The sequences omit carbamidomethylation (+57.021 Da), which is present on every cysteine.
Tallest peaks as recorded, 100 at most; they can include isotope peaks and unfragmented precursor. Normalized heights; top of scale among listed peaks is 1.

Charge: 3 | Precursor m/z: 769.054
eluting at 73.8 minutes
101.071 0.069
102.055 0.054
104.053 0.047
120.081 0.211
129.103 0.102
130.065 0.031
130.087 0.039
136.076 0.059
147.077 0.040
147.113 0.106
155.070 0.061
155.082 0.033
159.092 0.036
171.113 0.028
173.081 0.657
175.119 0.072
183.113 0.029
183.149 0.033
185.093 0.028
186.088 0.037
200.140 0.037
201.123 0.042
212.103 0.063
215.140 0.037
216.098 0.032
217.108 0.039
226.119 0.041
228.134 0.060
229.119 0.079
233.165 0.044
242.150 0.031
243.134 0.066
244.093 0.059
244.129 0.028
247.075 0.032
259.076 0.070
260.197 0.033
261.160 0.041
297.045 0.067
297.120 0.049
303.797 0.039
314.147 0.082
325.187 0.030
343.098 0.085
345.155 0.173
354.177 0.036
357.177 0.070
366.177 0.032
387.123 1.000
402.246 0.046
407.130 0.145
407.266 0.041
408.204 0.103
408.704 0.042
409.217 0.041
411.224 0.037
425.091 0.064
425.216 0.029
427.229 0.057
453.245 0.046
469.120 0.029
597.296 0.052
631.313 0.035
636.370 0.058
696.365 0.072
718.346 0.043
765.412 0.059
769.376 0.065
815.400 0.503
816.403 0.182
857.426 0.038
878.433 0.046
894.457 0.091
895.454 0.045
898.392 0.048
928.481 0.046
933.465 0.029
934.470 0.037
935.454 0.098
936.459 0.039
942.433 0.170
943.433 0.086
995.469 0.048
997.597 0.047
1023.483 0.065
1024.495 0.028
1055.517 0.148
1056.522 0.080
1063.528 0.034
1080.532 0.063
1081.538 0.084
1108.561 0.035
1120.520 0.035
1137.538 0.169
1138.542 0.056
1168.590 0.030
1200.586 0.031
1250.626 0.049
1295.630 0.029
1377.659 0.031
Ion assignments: y1 +R at 175.119, y3 +QV at 402.246, y5 +ND at 631.313, y6 +S at 718.346, y7 +P at 815.400, y7^2 at 408.204, y8 +I at 928.481, y12 at 1200.586, b2 +QG at 186.088, b3 +Q at 314.147, b4 +I at 427.229, b7 +PFW at 857.426, b13 at 1377.659, y20-NH3^2 at 1080.532, b3-NH3 at 297.120, b4-H2O at 409.217, a1 at 101.071, int(GSA) at 216.098, F immonium at 120.081, W immonium at 159.092, y7^2 M+1 at 408.704, y7 M+1 at 816.403
ID: QGQIPFWTFGGSAIPSNDQVR [high, 99%]
Modifications: none; Chemical formula: C104H153N29O31; Matched intensity: 24%; Backbone bonds with an ion: 11 of 20; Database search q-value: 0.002; Precursor neutral mass: 2304.140 Da

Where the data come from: Organism(s): Actinia fragacea. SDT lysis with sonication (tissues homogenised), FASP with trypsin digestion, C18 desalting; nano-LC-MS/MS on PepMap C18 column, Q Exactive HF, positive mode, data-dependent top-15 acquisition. Experimental condition: extract: SDT buffer protein extract, trypsin digest. Proteins were cut into peptides with trypsin. MS instrument: Q Exactive HF | fragmentation: HCD.